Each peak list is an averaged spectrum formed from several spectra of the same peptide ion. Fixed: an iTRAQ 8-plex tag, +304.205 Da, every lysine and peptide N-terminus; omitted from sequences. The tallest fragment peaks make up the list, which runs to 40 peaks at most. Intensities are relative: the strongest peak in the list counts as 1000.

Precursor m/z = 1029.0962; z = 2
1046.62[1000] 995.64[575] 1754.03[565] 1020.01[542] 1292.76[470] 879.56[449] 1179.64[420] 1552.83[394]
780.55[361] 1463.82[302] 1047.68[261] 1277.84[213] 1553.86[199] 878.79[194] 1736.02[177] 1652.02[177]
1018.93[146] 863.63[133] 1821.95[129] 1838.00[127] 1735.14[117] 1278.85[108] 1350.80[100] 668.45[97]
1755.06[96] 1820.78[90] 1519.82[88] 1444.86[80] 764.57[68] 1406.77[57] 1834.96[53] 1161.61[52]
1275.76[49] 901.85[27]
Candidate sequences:
1) TVFQVDQGLGIGSK	99%
Molecular formula: C78[13C]14H153N23[15N]2O27 | Bonds covered: 7 of 13 | Residues the ladder does not order: F3-Q4, D6-G8, G10-G12, S13-K14
Fragment ions: 780.55 b(4); 878.79 y(6); 879.56 b(5); 1020.01 p-H2O^2; 1179.64 b(8); 1275.76 b(9)-NH3; 1277.84 y(10); 1278.85 y(10) 13C; 1292.76 b(9); 1444.86 b(11)-H2O; 1519.82 b(12); 1552.83 y(12); 1553.86 y(12) 13C; 1652.02 y(13)

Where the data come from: Origin (species): Arabidopsis thaliana. Peptides were fragmented with CID. Fragment masses are of low resolution, good to about 0.5 m/z.